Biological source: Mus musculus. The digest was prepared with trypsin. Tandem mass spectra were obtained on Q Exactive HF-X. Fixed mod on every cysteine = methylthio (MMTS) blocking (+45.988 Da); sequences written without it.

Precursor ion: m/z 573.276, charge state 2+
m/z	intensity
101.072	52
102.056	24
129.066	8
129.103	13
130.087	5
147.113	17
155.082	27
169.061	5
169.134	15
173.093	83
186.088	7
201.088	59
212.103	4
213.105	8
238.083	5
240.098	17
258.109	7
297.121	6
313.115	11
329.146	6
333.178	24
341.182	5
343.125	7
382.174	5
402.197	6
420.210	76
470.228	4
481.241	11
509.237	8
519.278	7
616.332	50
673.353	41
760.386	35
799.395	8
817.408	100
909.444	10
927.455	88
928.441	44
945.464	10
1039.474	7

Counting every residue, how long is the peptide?
A total of 12 residues.

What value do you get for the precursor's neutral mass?
1144.537 Da [(m/z − 1.00728) × 2].

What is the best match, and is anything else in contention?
{"AEQGSGPVSGEK": 0.99}

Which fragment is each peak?
101.072 immonium Q | 102.056 immonium E | 129.103 y1-H2O | 130.087 y1-NH3 | 147.113 y1 | 155.082 internal-GP | 173.093 a2 | 186.088 internal-QG | 201.088 b2 | 240.098 internal-EQ-H2O | 258.109 internal-EQ | 329.146 b3 | 333.178 y3 | 341.182 internal-SGPV | 402.197 y4-H2O | 420.210 y4 | 470.228 internal-PVSGE | 519.278 y5 | 616.332 y6 | 673.353 y7 | 760.386 y8 | 799.395 y9-H2O | 817.408 y9 | 927.455 y10-H2O | 928.441 y10-NH3 | 945.464 y10

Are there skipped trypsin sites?
Missed cleavages: none.